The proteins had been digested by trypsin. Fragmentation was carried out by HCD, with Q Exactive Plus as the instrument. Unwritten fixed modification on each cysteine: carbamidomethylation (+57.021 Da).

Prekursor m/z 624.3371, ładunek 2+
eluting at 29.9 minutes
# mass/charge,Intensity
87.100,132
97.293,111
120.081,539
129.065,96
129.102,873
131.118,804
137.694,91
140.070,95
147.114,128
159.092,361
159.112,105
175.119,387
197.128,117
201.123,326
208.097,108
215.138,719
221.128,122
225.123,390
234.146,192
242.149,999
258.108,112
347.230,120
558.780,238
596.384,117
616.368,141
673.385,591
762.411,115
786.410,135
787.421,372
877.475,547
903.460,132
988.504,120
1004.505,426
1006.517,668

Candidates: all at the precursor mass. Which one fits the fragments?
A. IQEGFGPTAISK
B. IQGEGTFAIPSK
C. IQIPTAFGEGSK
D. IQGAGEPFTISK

A = IQEGFGPTAISK.

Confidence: very strong
Assigned peaks:
120.081	Imm-F
129.102	y(1)-H2O
147.114	y(1)
201.123	int. IS
225.123	b(2)-NH3
234.146	y(2)
242.149	b(2)
258.108	int. QE
347.230	y(3)
558.780	y(11)-H2O++
616.368	y(6)
673.385	y(7)
877.475	y(9)
988.504	y(10)-H2O
1006.517	y(10)